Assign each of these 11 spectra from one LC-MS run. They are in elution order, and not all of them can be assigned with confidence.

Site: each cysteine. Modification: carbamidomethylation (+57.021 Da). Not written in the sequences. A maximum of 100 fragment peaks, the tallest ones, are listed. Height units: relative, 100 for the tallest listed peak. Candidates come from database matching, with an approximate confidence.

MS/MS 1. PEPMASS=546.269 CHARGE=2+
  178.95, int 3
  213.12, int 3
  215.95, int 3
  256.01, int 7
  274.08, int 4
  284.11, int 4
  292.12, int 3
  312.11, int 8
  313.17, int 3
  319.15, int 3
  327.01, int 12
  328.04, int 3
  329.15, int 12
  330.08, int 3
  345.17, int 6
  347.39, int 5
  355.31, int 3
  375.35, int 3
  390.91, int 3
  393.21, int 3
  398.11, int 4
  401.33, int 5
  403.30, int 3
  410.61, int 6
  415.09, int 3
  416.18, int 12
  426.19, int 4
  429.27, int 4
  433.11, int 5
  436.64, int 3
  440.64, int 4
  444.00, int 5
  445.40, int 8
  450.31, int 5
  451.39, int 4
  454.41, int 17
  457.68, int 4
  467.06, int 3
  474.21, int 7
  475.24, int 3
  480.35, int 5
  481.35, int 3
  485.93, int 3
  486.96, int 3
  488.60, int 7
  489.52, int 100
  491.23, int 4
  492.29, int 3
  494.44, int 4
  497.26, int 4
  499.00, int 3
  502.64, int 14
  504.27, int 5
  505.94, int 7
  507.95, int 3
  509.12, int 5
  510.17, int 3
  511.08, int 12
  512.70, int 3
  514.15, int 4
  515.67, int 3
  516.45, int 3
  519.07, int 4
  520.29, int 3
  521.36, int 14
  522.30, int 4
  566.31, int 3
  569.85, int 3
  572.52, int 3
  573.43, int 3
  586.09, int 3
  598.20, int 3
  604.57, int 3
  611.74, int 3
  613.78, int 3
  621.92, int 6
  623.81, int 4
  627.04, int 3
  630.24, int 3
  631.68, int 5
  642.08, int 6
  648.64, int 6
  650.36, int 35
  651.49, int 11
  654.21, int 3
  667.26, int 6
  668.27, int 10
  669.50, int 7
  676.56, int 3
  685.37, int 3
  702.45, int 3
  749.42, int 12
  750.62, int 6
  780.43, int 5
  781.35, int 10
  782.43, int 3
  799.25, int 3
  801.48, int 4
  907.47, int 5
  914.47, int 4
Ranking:
1) DPVITHHIC [very likely]
Calculated mass: 1090.5230 Da
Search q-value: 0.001
Organism: Schizosaccharomyces pombe
Residues whose order the peaks leave open: D1-P2
Labelled peaks: 178.95 y1 | 213.12 b2 | 292.12 y2 | 312.11 b3 | 429.27 y3 | 566.31 y4 | 667.26 y5 | 780.43 y6

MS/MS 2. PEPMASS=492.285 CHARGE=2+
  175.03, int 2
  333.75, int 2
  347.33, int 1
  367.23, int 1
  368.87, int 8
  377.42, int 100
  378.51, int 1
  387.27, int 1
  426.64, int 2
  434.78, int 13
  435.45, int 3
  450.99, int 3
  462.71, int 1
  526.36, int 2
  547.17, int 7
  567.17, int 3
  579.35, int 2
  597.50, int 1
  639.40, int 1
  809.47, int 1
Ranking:
1) DDPIRIVR [very likely]
Calculated mass: 982.5560 Da
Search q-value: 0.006
Organism: Schizosaccharomyces pombe
Residues whose order the peaks leave open: P3-R5, I6-V7
Labelled peaks: 175.03 y1 | 377.42 y6^2 | 387.27 y3 | 434.78 y7^2 | 526.36 y4-NH3 | 579.35 b5-H2O | 809.47 b7

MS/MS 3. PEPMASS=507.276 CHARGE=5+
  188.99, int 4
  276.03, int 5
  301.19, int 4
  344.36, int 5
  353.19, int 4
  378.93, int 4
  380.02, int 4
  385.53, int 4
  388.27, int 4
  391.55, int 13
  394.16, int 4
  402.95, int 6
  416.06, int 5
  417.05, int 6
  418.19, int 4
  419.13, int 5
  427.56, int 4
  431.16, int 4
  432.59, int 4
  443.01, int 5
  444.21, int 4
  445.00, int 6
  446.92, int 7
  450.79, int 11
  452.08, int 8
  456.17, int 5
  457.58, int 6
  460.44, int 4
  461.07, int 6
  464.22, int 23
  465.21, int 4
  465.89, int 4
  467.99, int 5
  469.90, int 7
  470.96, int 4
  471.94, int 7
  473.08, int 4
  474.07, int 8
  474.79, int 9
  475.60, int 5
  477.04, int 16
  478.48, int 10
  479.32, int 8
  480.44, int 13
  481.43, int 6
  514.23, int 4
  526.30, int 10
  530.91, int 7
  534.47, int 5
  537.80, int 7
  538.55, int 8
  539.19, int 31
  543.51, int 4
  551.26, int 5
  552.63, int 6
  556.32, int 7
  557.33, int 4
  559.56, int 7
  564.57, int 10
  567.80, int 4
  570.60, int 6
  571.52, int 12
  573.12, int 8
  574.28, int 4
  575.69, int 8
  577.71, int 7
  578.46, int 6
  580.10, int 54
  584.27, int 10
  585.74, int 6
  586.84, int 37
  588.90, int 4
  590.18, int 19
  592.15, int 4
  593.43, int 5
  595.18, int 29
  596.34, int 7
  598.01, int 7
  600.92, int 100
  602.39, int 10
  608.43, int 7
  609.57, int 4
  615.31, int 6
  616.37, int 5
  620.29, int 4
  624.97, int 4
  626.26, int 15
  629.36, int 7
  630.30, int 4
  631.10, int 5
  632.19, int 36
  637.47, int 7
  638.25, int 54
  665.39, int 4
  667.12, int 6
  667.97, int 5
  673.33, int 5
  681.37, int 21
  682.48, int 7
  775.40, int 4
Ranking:
1) DTFQKIPYRLVPGNKCTPNKR [very likely]
Calculated mass: 2531.3431 Da
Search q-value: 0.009
Organism: Schizosaccharomyces pombe
Residues whose order the peaks leave open: D1-K5, P7-R9, P12-K15, T17-R21
Labelled peaks: 391.55 y10^3 | 464.22 a4 | 575.69 b9^2 | 600.92 y15^3 | 602.39 b5-H2O | 615.31 y5 | 620.29 b5 | 632.19 b10^2 | 681.37 b11^2 or y17^3 | 775.40 y6

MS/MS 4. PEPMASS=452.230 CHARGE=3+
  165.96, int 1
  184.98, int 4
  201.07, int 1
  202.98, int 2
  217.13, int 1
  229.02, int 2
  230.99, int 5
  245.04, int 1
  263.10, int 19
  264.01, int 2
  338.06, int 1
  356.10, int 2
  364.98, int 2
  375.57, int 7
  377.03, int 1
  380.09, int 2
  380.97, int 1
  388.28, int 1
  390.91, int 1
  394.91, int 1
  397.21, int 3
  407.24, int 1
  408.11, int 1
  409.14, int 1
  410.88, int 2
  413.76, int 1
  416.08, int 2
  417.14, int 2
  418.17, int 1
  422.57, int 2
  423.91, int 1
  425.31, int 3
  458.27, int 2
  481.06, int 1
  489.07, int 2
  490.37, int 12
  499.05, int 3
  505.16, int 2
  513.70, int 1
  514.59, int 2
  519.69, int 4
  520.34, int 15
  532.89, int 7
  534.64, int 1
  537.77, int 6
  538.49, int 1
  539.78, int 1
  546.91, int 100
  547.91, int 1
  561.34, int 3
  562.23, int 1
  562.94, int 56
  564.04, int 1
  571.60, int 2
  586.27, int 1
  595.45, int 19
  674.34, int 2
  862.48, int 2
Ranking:
1) DDPSRVTHALPF [near certain]
Calculated mass: 1353.6677 Da
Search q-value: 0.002
Organism: Schizosaccharomyces pombe
Residues whose order the peaks leave open: P3-A9
Labelled peaks: 202.98 a2 | 230.99 b2 | 263.10 y2 | 375.57 y10^3 | 490.37 b9^2 | 537.77 b10-H2O^2 | 546.91 b10^2 | 562.94 y10^2 | 595.45 b11^2

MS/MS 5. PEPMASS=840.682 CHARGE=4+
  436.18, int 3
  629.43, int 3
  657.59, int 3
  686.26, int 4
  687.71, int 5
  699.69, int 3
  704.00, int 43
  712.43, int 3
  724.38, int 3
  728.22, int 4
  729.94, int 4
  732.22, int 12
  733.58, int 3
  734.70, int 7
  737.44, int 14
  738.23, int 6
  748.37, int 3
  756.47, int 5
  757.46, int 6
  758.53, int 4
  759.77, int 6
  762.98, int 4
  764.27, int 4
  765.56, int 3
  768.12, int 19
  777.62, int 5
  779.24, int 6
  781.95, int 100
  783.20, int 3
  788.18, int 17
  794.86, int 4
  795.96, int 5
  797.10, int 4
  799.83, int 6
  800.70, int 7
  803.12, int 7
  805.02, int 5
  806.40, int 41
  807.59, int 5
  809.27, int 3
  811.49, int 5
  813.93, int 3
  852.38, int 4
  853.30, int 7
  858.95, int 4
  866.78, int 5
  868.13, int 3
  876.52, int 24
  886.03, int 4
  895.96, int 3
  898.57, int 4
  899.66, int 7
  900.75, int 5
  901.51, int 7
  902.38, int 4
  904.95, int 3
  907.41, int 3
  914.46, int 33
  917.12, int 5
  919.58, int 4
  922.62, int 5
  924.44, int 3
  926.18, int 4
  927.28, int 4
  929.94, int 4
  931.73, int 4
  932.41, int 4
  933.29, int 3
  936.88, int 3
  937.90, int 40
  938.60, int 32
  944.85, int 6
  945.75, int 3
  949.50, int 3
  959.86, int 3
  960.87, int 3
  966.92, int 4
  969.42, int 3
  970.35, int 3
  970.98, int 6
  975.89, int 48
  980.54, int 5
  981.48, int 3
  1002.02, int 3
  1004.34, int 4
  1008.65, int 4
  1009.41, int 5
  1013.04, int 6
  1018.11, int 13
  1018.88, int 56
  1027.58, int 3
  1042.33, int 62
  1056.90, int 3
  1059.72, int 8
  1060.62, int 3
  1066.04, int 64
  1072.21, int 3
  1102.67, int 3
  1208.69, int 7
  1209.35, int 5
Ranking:
1) DVGKGCSTSLRSQGARVIVTEVDPINALQAAM(ox) [likely]
Labelled peaks: 768.12 b22^3 | 806.40 b23^3 | 876.52 b25^3 | 914.46 b26^3 | 975.89 b28^3 | 1042.33 b30^3 | 1059.72 y10 | 1060.62 y10 isotope | 1066.04 b31^3

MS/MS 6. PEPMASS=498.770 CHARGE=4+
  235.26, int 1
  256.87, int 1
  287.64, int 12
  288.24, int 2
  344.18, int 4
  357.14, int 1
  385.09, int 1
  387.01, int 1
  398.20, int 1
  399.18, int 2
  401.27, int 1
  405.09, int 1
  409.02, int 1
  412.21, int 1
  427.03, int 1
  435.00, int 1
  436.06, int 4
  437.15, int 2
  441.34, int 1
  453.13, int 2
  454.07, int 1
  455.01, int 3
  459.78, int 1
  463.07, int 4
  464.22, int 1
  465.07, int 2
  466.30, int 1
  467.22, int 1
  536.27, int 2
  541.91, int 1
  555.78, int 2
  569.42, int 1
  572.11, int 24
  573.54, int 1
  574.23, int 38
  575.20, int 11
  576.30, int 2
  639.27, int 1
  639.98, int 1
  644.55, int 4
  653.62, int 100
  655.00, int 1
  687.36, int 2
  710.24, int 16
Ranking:
1) DKFKGPSVVLAYLPYHSA [very likely]
Calculated mass: 1991.0516 Da
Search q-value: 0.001
Organism: Schizosaccharomyces pombe
Residues whose order the peaks leave open: D1-A11, P14-A18
Labelled peaks: 287.64 y5^2 | 344.18 y6^2 | 436.06 b12^3 | 572.11 b11^2 | 574.23 y5 | 575.20 y5 isotope | 644.55 b12-H2O^2 | 653.62 b12^2 | 710.24 b13^2

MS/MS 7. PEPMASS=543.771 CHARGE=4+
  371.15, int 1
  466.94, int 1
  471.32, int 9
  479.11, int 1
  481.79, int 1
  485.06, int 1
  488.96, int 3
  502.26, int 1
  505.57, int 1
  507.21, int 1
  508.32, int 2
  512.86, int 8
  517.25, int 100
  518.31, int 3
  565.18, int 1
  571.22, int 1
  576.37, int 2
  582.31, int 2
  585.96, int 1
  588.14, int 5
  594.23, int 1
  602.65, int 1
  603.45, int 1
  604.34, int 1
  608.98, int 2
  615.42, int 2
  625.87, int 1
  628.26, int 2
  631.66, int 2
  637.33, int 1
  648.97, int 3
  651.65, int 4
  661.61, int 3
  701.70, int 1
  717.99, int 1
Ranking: unidentified

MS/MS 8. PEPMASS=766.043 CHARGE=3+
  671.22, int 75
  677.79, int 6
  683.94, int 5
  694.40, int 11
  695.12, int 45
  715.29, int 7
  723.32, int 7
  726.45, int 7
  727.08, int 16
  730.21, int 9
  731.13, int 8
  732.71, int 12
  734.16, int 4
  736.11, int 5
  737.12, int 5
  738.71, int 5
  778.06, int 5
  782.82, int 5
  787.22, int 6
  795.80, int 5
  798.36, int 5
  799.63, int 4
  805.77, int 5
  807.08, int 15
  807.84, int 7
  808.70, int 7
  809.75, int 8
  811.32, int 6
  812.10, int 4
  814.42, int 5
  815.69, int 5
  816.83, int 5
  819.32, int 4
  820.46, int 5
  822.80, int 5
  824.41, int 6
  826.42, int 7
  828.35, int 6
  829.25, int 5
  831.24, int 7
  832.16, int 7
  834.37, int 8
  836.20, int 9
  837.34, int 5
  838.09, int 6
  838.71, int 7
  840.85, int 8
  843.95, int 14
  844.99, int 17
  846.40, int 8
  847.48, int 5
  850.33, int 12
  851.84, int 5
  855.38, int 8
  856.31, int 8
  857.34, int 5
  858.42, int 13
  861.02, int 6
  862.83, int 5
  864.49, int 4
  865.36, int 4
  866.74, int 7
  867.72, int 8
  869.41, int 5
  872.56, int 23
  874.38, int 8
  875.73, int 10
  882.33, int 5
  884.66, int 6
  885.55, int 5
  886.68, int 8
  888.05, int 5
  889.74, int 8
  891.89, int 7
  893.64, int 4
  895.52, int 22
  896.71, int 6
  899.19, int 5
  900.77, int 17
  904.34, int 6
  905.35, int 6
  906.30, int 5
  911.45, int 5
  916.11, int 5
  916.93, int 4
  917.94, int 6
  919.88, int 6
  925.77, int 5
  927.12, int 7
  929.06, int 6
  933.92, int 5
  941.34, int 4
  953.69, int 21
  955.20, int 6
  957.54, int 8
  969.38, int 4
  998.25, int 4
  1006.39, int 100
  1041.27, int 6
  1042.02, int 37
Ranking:
1) DVAPDWGSYTFTKLDINKPE [toss-up]
Labelled peaks: 671.22 y17^3 or b12^2 | 695.12 y18^3 | 807.08 y14^2 | 953.69 b17-H2O^2 | 957.54 y16^2 | 1006.39 y17^2

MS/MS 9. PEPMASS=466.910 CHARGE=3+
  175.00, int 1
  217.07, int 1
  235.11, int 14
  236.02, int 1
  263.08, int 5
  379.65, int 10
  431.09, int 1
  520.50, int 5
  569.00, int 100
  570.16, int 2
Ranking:
1) DFPELFRRAFT [toss-up]
Labelled peaks: 235.11 a2 | 263.08 b2 | 379.65 y9^3 | 520.50 y8^2 | 569.00 y9^2

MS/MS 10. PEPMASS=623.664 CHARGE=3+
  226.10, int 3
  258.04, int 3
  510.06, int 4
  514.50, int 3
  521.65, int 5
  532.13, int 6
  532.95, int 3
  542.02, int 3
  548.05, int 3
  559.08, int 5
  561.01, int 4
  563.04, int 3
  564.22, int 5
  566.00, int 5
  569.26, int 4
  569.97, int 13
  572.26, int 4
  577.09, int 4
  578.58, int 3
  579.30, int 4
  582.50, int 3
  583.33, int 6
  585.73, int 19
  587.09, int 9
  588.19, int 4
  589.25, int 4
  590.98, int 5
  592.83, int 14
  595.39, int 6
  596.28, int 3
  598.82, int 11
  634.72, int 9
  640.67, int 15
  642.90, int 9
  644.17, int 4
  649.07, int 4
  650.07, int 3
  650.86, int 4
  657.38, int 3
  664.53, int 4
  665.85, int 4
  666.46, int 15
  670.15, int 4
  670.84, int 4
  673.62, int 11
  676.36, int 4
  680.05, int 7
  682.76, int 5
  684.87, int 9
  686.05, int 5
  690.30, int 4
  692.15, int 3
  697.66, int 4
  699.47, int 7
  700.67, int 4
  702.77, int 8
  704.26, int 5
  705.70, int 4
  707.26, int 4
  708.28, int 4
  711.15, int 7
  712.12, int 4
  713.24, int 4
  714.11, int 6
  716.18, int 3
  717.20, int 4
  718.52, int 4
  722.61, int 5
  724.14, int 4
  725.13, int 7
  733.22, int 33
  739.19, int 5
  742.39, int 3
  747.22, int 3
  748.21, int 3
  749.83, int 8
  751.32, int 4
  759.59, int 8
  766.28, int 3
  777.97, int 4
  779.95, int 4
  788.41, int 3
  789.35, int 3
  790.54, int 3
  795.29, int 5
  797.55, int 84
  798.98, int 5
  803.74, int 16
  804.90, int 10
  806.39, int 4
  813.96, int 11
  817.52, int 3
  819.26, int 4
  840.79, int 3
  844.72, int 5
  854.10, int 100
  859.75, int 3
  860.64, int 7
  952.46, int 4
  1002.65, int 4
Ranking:
1) DFLSRLGYKEAALELSG [near certain]
Calculated mass: 1867.9680 Da
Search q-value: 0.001
Organism: Schizosaccharomyces pombe
Residues whose order the peaks leave open: L3-Y8, K9-A11, A12-L13
Labelled peaks: 585.73 y16^3 | 598.82 b16^3 | 640.67 b11^2 | 733.22 b13^2 | 797.55 b14^2 | 803.74 y15^2 | 854.10 b15^2 | 952.46 b8

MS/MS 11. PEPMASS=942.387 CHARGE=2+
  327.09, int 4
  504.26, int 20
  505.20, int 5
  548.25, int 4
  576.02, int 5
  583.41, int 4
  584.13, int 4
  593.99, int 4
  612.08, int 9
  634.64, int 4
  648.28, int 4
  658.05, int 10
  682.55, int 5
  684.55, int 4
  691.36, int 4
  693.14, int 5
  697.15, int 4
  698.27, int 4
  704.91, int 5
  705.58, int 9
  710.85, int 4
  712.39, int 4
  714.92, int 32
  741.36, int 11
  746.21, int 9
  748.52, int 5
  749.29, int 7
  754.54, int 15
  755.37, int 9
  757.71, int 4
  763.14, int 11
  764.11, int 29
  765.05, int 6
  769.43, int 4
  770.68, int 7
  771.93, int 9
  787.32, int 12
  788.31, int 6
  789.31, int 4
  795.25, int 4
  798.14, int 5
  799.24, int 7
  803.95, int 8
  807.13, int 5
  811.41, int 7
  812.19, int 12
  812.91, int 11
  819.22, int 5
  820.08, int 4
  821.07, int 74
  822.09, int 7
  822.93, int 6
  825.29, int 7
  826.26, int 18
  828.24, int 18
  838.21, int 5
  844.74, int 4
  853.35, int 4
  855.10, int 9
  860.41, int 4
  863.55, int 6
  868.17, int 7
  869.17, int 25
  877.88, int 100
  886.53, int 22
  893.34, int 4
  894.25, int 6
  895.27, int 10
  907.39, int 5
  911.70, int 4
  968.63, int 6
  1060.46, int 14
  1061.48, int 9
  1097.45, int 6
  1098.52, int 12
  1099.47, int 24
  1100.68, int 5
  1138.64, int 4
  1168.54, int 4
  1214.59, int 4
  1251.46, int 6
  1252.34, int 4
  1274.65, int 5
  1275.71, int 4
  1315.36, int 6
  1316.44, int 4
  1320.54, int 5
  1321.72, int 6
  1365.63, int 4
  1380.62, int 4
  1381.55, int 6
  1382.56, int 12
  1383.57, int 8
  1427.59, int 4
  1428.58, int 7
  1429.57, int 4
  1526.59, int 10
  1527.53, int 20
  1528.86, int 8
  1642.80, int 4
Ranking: no reliable match

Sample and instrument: Species of origin: Schizosaccharomyces pombe OY26. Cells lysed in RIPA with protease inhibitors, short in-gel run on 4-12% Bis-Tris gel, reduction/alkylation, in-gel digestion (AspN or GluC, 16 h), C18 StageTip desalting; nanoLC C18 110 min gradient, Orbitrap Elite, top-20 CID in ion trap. The sample: strain: oy26; material: whole cell lysate; extract: in-gel digest with AspN. Protease: Asp-N. The spectra come from LTQ Orbitrap Elite, and fragmentation was by CID. Expect fragment mass errors of up to 0.5 m/z.